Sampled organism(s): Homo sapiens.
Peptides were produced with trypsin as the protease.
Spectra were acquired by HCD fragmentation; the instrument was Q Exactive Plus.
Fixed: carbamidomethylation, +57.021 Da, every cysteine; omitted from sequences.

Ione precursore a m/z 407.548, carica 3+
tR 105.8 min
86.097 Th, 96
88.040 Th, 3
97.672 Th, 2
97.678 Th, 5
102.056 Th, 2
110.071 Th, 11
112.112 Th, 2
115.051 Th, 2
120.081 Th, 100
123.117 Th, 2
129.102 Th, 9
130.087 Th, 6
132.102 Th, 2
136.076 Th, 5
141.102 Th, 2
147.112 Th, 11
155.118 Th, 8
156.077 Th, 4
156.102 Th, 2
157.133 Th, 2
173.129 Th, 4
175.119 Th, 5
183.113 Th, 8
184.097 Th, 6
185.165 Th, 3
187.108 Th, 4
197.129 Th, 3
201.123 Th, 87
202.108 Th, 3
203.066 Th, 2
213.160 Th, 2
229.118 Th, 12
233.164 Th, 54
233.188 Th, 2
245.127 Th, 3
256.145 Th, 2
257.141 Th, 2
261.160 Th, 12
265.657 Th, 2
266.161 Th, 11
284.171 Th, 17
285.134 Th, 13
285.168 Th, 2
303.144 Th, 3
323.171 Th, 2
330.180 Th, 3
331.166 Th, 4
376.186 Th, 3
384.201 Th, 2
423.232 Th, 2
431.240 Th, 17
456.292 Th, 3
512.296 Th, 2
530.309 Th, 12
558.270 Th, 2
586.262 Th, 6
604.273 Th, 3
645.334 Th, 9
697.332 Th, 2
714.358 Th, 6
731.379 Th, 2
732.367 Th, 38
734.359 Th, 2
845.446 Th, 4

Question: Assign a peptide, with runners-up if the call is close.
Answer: N[Deamidated]LFLSN[Deamidated]VFHK
Probability correct: 95%

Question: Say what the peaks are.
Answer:
- imm(F), 120.08
- imm(L/I), 86.10
- a2, 201.12
- internal LF-CO, 233.16
- y6, 732.37
- y3, 431.24
- y2, 284.17
- internal FH, 285.13
- internal LF, 261.16
- y4, 530.31
- b2, 229.12
- y1, 147.11
- y2-H2O, 266.16
- imm(H), 110.07
- y1-H2O, 129.10
- y5, 645.33
- y1-NH3, 130.09
- y6-H2O, 714.36
- y7, 845.45
- b3, 376.19
- a1, 88.04
- y4-NH3++, 257.14
- internal SN[Deamidated], 203.07
- y5++, 323.17
- y7++, 423.23
- y4++, 265.66
- internal VFH, 384.20
- y4-H2O, 512.30

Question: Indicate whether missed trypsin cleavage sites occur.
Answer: Missed sites: 0.

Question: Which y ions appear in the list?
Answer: y1, y2, y3, y4, y5, y6 and y7.

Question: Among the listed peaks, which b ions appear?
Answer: b2 and b3.